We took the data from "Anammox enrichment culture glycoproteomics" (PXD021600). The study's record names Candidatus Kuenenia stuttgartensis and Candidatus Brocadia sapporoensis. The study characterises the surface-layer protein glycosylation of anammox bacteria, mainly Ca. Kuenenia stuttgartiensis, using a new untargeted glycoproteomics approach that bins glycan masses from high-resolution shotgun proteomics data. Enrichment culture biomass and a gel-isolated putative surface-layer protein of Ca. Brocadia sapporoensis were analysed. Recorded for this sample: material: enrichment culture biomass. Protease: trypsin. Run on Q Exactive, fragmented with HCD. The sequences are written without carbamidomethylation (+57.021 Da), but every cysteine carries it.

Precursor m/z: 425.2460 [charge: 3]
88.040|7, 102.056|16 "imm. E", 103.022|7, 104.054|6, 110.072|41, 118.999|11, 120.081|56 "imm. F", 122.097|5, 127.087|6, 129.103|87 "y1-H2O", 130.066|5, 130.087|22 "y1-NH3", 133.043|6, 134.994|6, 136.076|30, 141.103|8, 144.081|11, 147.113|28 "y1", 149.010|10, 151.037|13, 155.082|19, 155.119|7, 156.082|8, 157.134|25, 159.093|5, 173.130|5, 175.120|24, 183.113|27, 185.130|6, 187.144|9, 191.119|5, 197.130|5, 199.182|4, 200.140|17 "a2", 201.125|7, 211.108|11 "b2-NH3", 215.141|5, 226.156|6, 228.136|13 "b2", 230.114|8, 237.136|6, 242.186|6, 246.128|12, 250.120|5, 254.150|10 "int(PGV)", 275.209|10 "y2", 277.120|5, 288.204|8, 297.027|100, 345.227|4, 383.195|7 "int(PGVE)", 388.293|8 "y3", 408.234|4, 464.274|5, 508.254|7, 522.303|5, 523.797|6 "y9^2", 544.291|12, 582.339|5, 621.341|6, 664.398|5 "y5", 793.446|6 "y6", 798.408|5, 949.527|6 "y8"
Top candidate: LNPGVEFEIKK 99%
PTMs: none
Mass error: +6.6 ppm
Bond coverage: 7 of 10
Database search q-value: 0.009
From protein: Porphobilinogen deaminase (HemC, Q1Q7D2)
Location: 34-44
Taxon: Kuenenia stuttgartiensis
Observed mass: 1272.716 Da
Order not shown by the fragments: L1-N2, G4-V5, F7-E8